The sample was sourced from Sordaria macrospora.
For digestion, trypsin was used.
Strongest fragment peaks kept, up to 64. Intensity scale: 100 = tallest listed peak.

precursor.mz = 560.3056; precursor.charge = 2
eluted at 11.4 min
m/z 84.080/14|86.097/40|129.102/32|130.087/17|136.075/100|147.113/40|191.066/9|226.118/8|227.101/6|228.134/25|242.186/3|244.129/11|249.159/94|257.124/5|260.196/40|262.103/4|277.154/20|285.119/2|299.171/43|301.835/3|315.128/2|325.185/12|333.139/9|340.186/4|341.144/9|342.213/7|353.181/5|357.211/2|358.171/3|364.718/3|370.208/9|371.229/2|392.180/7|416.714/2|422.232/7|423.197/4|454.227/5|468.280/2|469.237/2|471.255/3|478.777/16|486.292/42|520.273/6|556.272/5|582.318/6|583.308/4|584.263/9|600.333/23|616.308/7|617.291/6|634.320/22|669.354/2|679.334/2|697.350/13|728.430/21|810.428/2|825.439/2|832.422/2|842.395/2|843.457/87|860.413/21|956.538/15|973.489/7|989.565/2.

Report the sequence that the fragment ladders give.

The neutral mass is 1118.597 Da for the 2+ precursor at m/z 560.3056.

y ladder from the C-terminus, baseline water + proton = 19.018:
y1 147.113: +128.095 = K
y2 260.196: +113.083 = L/I
y4 486.292: +226.096 = possibly E + P
y5 600.333: +114.041 = N
y6 728.430: +128.097 = K
y7 843.457: +115.027 = D
y8 956.538: +113.081 = L/I
From the end of the y ladder to the whole peptide (MH+): 163.07 = Y

Here is the b series, read from the N-terminus and starting from a proton (1.007):
b2 277.154: +276.147 = possibly L/I + Y
b3 392.180: +115.026 = D
b4 520.273: +128.093 = K
b5 634.320: +114.047 = N
b7 860.413: +226.093 = possibly E + P
b8 973.489: +113.076 = L/I
Last b ion to whole peptide (MH+, less water): 128.10 = K

Putting the steps together: YLDKN(226.093 Da)LK. This is not a full sequence. I and L are not distinguished.

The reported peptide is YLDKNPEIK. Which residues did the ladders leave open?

226.093 Da is PE, whose residues add up to 226.095.
The peptide's calculated mass is 1118.597 Da.

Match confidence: firm
Interpreted peaks:
* 147.113 = y1
* 260.196 = y2
* 486.292 = y4
* 600.333 = y5
* 728.430 = y6
* 364.718 = y6++
* 843.457 = y7
* 422.232 = y7++
* 956.538 = y8
* 478.777 = y8++
* 277.154 = b2
* 392.180 = b3
* 520.273 = b4
* 634.320 = b5
* 860.413 = b7
* 973.489 = b8
* 129.102 = y1-H2O
* 130.087 = y1-NH3
* 242.186 = y2-H2O
* 371.229 = y3-H2O
* 468.280 = y4-H2O
* 582.318 = y5-H2O
* 583.308 = y5-NH3
* 825.439 = y7-H2O
* 616.308 = b5-H2O
* 617.291 = b5-NH3
* 842.395 = b7-H2O
* 249.159 = a2
* 832.422 = a7
* 227.101 = internal-PE
* 244.129 = internal-DK
* 340.186 = internal-PEI
* 341.144 = internal-NPE
* 357.211 = internal-LDK
* 358.171 = internal-DKN
* 454.227 = internal-NPEI
* 469.237 = internal-KNPE
* 471.255 = internal-LDKN
* 84.080 = imm K-NH3
* 86.097 = imm L/I
* 136.075 = imm Y